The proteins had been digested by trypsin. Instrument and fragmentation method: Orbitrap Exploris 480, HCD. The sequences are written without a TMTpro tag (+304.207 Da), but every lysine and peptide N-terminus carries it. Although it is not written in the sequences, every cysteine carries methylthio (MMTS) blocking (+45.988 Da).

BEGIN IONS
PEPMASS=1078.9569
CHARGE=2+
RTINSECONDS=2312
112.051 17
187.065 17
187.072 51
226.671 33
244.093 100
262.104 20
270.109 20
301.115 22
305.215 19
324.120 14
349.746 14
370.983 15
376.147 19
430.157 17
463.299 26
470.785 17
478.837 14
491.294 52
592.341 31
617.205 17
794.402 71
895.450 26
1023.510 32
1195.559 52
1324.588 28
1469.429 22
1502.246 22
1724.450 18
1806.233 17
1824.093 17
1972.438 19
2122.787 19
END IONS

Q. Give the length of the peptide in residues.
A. The peptide is 18 residues long.

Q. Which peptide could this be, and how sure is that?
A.
#1 WTSDTQGDEAEAGEGGEN (prob. 0.99)

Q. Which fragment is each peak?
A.
187.072: int. GE
244.093: y2-H2O
262.104: y2
301.115: y3-H2O
305.215: whole tag
376.147: y4
430.157: int. QGDE
463.299: a1
491.294: b1
592.341: b2
794.402: b4
895.450: b5
1023.510: b6
1195.559: b8

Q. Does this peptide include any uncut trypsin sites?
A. No site was missed.